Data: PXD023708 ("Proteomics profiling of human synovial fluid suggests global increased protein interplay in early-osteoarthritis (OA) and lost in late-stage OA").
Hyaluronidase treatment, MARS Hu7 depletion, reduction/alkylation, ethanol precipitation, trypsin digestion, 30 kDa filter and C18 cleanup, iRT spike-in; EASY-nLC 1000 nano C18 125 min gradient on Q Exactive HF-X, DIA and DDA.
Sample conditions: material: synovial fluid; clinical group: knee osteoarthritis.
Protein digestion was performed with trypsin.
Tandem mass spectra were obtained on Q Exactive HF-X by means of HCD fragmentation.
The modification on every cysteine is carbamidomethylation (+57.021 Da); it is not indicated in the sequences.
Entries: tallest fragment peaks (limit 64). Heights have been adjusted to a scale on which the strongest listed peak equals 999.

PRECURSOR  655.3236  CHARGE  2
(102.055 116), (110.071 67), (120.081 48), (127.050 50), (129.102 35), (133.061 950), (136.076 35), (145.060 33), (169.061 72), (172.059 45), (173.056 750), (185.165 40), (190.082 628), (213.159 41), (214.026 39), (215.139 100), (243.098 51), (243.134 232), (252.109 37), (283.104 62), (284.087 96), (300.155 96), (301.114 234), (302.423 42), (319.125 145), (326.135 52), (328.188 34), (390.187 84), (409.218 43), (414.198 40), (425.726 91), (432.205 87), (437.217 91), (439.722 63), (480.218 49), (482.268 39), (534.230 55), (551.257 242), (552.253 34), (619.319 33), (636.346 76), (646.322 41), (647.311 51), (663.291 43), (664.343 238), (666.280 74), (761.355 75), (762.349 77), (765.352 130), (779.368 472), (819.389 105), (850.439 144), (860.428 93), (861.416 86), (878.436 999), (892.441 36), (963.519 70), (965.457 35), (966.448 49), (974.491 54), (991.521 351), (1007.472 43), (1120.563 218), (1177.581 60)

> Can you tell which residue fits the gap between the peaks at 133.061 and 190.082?
Spacing 57.021 -> glycine (G), residue mass 57.021.

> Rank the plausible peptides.
LGEHNIDVLEGN
Certainty: 0.98

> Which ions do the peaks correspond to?
* 102.06 = E immonium
* 110.07 = H immonium
* 133.06 = y1
* 173.06 = y2-NH3
* 185.17 = int VL-CO
* 190.08 = y2
* 213.16 = int VL
* 215.14 = int LE-CO
* 243.13 = int LE
* 252.11 = int HN
* 300.16 = b3
* 301.11 = y3-H2O
* 319.13 = y3
* 328.19 = int IDV
* 390.19 = b7++
* 409.22 = a4
* 414.20 = y4-H2O
* 432.21 = y4
* 437.22 = b4
* 439.72 = b8++
* 480.22 = int HNID
* 534.23 = b5-NH3
* 551.26 = b5
* 636.35 = a6
* 646.32 = precursor-H2O++
* 647.31 = b6-NH3
* 664.34 = b6
* 761.36 = b7-H2O
* 779.37 = b7
* 850.44 = a8
* 860.43 = b8-H2O
* 861.42 = b8-NH3
* 878.44 = b8
* 963.52 = a9
* 974.49 = b9-NH3
* 991.52 = b9
* 1120.56 = b10
* 1177.58 = b11

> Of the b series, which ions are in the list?
b3, b4, b5, b6, b7, b8, b9, b10 and b11.

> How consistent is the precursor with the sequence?
We calculate m/z 655.3228, so the error is +1.3 ppm.

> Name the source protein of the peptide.
Trypsin (P00761, Sus scrofa), residues 58 to 69.

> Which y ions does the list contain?
y1, y2, y3 and y4.